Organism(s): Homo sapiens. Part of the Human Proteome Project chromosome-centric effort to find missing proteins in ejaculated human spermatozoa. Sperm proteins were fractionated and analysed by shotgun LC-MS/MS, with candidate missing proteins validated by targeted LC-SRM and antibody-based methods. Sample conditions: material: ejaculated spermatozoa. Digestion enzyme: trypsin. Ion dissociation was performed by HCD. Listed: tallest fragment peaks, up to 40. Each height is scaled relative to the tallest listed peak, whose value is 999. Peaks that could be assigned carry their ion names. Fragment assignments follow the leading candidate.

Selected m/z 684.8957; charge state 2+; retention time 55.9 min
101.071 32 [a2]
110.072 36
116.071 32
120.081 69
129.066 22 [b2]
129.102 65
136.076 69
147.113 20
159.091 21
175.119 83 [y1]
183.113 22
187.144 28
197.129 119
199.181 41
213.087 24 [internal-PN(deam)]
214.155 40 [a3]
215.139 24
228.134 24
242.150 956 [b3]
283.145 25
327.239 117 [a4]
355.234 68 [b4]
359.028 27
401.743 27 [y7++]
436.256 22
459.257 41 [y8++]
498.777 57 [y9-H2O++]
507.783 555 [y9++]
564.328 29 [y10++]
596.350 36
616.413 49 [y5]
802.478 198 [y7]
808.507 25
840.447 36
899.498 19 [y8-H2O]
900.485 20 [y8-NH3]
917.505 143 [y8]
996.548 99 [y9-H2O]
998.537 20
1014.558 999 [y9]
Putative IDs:
  GALIPN(deam)GESLLKR, probability 0.99
Elemental formula: C60H105N17O19; Theoretical neutral mass: 1367.7773 Da; Precursor mass error: -0.3 ppm; Intensity explained: 82%; Organism: Homo sapiens; Neutral mass: 1367.777 Da; Order not fixed by the main ion series: G1-A2, G7-E8, S9-K12